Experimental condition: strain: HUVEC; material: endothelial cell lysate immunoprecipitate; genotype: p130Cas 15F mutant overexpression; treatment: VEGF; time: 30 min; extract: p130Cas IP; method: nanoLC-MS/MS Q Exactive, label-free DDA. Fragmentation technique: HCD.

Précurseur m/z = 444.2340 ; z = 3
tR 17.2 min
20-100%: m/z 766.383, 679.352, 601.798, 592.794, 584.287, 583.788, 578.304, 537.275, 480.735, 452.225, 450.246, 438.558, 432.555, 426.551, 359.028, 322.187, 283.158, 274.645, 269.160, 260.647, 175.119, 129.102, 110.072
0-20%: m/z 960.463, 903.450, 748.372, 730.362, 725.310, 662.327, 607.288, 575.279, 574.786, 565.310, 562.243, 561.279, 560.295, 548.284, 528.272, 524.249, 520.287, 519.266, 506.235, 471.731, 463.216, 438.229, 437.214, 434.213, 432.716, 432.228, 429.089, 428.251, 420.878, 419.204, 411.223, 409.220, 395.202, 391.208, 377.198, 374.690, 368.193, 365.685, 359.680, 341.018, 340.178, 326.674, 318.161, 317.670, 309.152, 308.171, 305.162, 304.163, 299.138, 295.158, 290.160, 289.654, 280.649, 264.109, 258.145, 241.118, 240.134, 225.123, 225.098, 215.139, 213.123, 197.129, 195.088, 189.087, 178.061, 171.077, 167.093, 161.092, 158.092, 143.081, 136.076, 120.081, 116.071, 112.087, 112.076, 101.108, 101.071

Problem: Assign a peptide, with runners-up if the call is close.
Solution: KELGHSTQQFR
How sure: very strong, 99%

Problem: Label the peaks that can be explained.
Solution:
- 101.071: immonium Q
- 101.108: a1
- 110.072: immonium H
- 112.087: immonium R-NH3
- 120.081: immonium F
- 158.092: y1-NH3
- 161.092: int(ST-CO)
- 167.093: int(GH-CO)
- 171.077: int(ST-H2O)
- 175.119: y1
- 189.087: int(ST)
- 195.088: int(GH)
- 225.098: int(HS)
- 240.134: b2-H2O
- 241.118: b2-NH3
- 258.145: b2
- 274.645: b5-NH3^2+
- 283.158: b5^2+
- 289.654: y4^2+
- 305.162: y2-NH3
- 308.171: int(LGH)
- 317.670: b6-H2O^2+
- 318.161: b6-NH3^2+
- 322.187: y2
- 326.674: b6^2+
- 340.178: y5^2+
- 368.193: b7-H2O^2+
- 374.690: y6-H2O^2+
- 377.198: b7^2+
- 395.202: int(LGHS)
- 411.223: b4-NH3
- 428.251: b4
- 432.716: b8-NH3^2+
- 437.214: int(ELGH)
- 438.229: precursor-H2O^3+
- 438.558: precursor-NH3^3+
- 450.246: y3
- 452.225: y7^2+
- 471.731: y8-H2O^2+
- 480.735: y8^2+
- 528.272: y9-H2O^2+
- 537.275: y9^2+
- 548.284: b5-NH3
- 560.295: y4-H2O
- 561.279: y4-NH3
- 565.310: b5
- 578.304: y4
- 592.794: y10-H2O^2+
- 601.798: y10^2+
- 662.327: y5-NH3
- 679.352: y5
- 748.372: y6-H2O
- 766.383: y6
- 903.450: y7
- 960.463: y8

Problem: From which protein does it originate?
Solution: Breast cancer anti-estrogen resistance protein 1 (BCAR1, P56945), residues 851 to 861.

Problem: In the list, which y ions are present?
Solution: y1, y2, y3, y4, y5, y6, y7, y8, y9 and y10.